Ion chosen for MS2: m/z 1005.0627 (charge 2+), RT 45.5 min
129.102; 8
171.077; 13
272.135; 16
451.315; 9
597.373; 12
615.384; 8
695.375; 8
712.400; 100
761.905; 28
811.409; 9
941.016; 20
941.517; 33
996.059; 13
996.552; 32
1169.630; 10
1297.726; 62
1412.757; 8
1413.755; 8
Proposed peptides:
1. RDVLLN[Deamidated]GVQPSRADALVGK (90%)
Elemental formula: C86H149N27O28
Matched intensity: 75%
Cleavages seen: 5 of 18
Species: Equus caballus
Peak assignments: y13 (1297.726); y14 (1412.757); b2 (272.135); b5 (597.373); b6 (712.400); b9 (996.552); b14++ (761.905); y1-H2O (129.102); b6-NH3 (695.375); precursor-H2O++ (996.059); y14 isotope (1413.755)

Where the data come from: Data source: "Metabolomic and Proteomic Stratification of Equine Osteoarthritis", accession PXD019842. Origin (species): Equus caballus. Sample details: material: synovial fluid; extract: ProteoMiner depleted. Cleaved with trypsin. Instrument = Q Exactive.